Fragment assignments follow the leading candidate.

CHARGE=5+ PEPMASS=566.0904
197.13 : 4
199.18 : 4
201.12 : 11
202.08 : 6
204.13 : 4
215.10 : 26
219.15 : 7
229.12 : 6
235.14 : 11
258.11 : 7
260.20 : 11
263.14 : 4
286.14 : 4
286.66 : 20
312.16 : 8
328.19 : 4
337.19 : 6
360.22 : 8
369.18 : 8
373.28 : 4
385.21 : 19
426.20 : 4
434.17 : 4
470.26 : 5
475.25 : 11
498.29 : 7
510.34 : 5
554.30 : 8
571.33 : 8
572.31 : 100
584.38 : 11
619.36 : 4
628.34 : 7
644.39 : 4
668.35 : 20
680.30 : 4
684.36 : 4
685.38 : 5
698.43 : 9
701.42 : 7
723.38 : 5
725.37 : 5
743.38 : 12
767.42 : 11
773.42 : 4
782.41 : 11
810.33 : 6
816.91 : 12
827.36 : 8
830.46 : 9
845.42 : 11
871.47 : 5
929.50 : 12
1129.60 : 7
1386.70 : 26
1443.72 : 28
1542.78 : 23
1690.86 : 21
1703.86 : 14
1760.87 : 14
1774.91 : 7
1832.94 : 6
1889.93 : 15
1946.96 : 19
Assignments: -
Proposed peptide: no reliable match

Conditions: Origin (species): Danio rerio. Experimental condition: material: regenerating mandible tissue. Protease for the digest: trypsin. Analysis was carried out on Q Exactive HF. Fragment peaks have been charge-reduced to 1+ wherever their charge could be determined.